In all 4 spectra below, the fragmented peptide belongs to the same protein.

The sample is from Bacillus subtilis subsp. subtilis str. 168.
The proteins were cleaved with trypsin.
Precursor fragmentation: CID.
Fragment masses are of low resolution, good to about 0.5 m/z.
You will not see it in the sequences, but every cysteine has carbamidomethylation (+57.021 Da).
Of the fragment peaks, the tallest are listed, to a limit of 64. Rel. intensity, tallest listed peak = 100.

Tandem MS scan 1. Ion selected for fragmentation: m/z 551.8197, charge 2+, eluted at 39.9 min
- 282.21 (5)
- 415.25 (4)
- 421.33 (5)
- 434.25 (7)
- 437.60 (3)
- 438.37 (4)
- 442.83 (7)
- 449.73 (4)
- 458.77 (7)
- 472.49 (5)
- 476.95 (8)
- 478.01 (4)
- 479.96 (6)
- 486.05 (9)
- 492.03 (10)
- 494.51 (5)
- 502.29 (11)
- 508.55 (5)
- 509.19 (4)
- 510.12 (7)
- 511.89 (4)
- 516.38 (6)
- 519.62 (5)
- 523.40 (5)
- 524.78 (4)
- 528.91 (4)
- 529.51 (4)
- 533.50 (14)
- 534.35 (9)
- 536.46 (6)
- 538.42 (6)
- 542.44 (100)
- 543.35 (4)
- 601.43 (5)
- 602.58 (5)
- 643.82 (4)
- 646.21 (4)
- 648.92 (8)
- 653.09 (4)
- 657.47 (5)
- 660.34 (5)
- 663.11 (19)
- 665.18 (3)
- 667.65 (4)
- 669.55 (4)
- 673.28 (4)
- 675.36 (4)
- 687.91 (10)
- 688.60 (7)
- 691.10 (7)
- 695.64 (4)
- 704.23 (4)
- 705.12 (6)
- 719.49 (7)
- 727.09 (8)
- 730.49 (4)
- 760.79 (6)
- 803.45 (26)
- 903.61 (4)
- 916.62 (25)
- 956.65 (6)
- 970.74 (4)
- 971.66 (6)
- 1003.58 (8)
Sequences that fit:
#1 VSLDSVELIK (0.99)
Peak assignments: 282.21 b3-H2O, 415.25 b4, 502.29 b5 or y4, 542.44 parent-H2O++, 730.49 b7, 803.45 y7, 916.62 y8, 956.65 b9, 1003.58 y9

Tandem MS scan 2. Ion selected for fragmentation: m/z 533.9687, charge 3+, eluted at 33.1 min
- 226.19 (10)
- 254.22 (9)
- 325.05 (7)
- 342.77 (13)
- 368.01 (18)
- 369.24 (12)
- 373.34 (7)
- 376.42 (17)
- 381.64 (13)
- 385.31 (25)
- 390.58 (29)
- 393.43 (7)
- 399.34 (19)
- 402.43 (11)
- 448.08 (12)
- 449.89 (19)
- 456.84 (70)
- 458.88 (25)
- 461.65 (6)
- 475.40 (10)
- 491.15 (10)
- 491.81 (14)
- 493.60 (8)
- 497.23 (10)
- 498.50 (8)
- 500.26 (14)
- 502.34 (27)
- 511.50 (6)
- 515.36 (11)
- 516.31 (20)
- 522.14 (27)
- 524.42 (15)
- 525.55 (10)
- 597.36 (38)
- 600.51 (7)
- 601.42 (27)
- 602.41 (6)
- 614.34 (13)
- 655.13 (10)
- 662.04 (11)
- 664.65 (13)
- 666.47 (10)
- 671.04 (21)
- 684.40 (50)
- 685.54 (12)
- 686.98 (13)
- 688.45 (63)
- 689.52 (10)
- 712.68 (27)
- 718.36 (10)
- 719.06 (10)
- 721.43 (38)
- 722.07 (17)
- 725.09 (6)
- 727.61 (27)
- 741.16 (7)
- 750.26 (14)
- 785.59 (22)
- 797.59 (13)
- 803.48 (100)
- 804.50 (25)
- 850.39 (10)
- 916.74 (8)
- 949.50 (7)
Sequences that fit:
#1 TGNKPVSLDSVELIK (0.99)
Peak assignments: 342.77 b7++, 373.34 y3, 393.43 y7-H2O++, 399.34 b8++, 402.43 y7++, 456.84 b9++, 458.88 y8++, 500.26 b10++, 502.34 y4, 597.36 b6, 600.51 y11++, 601.42 y5, 602.41 y5 isotope, 614.34 b12++, 662.04 b13-H2O++, 664.65 y12++, 671.04 b13++, 684.40 b7, 685.54 b7 isotope, 688.45 y6, 689.52 y6 isotope, 721.43 y13++, 727.61 b14++, 741.16 y14-H2O++, 750.26 y14++, 803.48 y7, 804.50 y7 isotope, 916.74 y8

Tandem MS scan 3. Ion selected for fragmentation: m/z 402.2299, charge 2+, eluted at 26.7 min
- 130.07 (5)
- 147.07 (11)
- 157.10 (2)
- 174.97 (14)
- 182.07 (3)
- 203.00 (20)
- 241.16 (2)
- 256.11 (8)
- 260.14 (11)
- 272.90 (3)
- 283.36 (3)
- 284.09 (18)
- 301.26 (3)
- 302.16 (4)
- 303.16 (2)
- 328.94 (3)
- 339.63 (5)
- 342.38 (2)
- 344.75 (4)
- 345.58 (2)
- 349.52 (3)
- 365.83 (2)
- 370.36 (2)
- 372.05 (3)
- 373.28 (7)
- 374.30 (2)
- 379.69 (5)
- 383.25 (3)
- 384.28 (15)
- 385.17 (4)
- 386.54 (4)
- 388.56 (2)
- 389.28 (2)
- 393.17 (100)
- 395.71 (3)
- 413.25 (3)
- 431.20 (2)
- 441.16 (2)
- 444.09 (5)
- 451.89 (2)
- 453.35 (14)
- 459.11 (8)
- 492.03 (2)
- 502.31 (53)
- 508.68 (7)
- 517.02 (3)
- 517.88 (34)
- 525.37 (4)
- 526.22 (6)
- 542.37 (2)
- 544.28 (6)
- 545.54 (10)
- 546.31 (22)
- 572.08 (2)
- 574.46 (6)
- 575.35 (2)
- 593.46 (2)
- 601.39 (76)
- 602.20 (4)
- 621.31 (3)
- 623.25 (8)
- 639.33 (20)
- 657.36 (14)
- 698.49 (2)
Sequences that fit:
#1 DSVELIK (0.99)
Peak assignments: 130.07 y1-NH3, 147.07 y1, 174.97 a2, 203.00 b2, 260.14 y2, 284.09 b3-H2O, 302.16 b3, 344.75 y6++, 373.28 y3, 374.30 y3 isotope, 393.17 parent-H2O++, 413.25 b4-H2O, 431.20 b4, 502.31 y4, 526.22 b5-H2O, 544.28 b5, 601.39 y5, 602.20 y5 isotope, 639.33 b6-H2O, 657.36 b6

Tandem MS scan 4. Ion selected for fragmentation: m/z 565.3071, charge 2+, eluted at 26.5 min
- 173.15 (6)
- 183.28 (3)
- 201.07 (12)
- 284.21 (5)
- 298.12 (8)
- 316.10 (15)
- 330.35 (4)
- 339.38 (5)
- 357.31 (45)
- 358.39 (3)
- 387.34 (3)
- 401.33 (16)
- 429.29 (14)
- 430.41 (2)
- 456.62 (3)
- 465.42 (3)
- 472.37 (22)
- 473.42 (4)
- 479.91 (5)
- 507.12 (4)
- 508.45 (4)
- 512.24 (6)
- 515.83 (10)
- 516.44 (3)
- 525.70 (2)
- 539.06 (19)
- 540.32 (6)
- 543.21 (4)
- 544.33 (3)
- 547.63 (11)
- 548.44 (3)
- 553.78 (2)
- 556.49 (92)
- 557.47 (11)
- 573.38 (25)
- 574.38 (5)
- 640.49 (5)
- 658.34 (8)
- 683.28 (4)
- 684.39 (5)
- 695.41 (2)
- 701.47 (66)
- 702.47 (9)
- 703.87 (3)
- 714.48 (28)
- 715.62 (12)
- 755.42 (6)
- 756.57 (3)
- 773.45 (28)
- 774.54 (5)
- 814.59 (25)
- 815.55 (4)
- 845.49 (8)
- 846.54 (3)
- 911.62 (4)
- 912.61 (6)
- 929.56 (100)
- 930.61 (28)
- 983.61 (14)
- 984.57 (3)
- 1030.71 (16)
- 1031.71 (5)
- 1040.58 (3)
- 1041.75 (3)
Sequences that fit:
#1 VTDLQTDPLK (0.99)
Peak assignments: 173.15 a2, 183.28 b2-H2O, 201.07 b2, 298.12 b3-H2O, 316.10 b3, 339.38 y3-H2O, 357.31 y3, 358.39 y3 isotope, 401.33 a4, 429.29 b4, 430.41 b4 isotope, 465.42 y8++, 472.37 y4, 473.42 y4 isotope, 515.83 y9++, 540.32 b5-NH3, 556.49 parent-H2O++, 573.38 y5, 574.38 y5 isotope, 640.49 b6-H2O, 658.34 b6, 684.39 y6-NH3, 701.47 y6, 702.47 y6 isotope, 755.42 b7-H2O, 756.57 b7-H2O isotope, 773.45 b7, 774.54 b7 isotope, 814.59 y7, 815.55 y7 isotope, 911.62 y8-H2O, 912.61 y8-NH3, 929.56 y8, 930.61 y8 isotope, 983.61 b9, 984.57 b9 isotope, 1030.71 y9, 1031.71 y9 isotope

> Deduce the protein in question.
General stress protein Ctc (ctc, P14194).

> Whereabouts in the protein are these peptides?
TGNKPVSLDSVELIK (35-49), VSLDSVELIK (40-49), DSVELIK (43-49), VTDLQTDPLK (73-82).

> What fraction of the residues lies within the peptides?
In residues: 25 of 204, or 12%.